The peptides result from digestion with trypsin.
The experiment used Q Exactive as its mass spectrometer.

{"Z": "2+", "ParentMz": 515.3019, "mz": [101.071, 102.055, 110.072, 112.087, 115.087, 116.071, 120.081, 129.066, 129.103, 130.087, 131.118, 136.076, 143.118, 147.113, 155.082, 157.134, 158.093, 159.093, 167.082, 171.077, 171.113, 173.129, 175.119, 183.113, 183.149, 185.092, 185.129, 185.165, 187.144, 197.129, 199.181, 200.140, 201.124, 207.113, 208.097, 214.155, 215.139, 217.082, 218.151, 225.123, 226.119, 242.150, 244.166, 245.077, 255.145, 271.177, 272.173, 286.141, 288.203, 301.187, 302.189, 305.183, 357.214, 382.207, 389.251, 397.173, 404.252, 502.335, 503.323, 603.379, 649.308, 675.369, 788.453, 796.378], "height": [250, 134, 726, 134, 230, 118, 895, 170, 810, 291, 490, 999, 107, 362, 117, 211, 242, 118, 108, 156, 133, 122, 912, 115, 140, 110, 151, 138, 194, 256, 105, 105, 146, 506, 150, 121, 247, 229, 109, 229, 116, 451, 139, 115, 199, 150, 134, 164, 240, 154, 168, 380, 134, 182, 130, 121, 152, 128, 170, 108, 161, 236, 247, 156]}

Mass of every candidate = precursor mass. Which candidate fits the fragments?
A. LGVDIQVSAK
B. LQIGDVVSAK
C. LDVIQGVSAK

Selected: B, LQIGDVVSAK.

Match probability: 99%
Identified fragments: y1 +K at 147.11, y2 +A at 218.15, y3 +S at 305.18, y4 +V at 404.25, y5 +V at 503.32, y7 +GD at 675.37, y8 +I at 788.45, b2 +LQ at 242.15, y1-H2O at 129.10, y1-NH3 at 130.09, y2-H2O at 200.14, y2-NH3 at 201.12, b2-NH3 at 225.12, a2 at 214.16, Imm-Q at 101.07